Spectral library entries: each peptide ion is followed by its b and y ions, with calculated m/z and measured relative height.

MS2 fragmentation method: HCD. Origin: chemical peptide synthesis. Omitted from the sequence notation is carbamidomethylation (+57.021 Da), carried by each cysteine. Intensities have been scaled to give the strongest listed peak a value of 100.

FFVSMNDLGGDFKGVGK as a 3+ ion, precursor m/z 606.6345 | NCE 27
BEGIN PEAKS
147.11,1.0 (y1+)
204.13,8.0 (y2+)
295.14,51.0 (b2+)
360.22,6.0 (y4+)
394.21,5.0 (b3+)
432.73,2.0 (y9++)
481.24,1.0 (b4+)
488.32,1.0 (y5+)
489.27,4.0 (y10++)
546.79,2.0 (y11++)
603.81,11.0 (y12++)
635.39,4.0 (y6+)
669.33,16.0 (y13++)
712.85,69.0 (y14++)
750.41,1.0 (y7+)
762.38,100.0 (y15++)
807.44,4.0 (y8+)
835.91,14.0 (y16++)
841.35,2.0 (b7+)
864.46,19.0 (y9+)
977.54,5.0 (y10+)
1092.57,2.0 (y11+)
1206.61,2.0 (y12+)
END PEAKS

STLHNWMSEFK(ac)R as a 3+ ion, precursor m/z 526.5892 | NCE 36
BEGIN PEAKS
175.12,18.0 (y1+)
189.09,12.0 (b2+)
246.65,2.0 (y3++)
345.22,11.0 (y2+)
439.23,8.0 (b4+)
492.29,43.0 (y3+)
553.27,17.0 (b5+)
621.34,24.0 (y4+)
638.80,2.0 (y9++)
695.34,2.0 (y10++)
708.37,100.0 (y5+)
739.35,15.0 (b6+)
839.41,11.0 (y6+)
870.39,2.0 (b7+)
1025.49,3.0 (y7+)
1139.53,6.0 (y8+)
END PEAKS

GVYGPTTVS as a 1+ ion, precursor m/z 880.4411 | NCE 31
BEGIN PEAKS
205.12,9.0 (y2+)
306.17,16.0 (y3+)
320.16,17.0 (b3+)
377.18,36.0 (b4+)
474.23,15.0 (b5+)
504.27,100.0 (y5+)
561.29,29.0 (y6+)
575.28,20.0 (b6+)
676.33,27.0 (b7+)
724.35,29.0 (y7+)
775.40,9.0 (b8+)
END PEAKS

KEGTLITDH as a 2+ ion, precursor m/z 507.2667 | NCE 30
BEGIN PEAKS
156.08,100.0 (y1+)
258.14,12.4 (b2+)
271.10,38.1 (y2+)
315.17,3.1 (b3+)
372.15,61.9 (y3+)
416.21,4.1 (b4+)
485.24,26.8 (y4+)
529.30,8.2 (b5+)
598.32,16.5 (y5+)
642.38,14.4 (b6+)
699.37,6.2 (y6+)
743.43,6.2 (b7+)
756.39,71.1 (y7+)
858.46,37.1 (b8+)
885.43,57.7 (y8+)
END PEAKS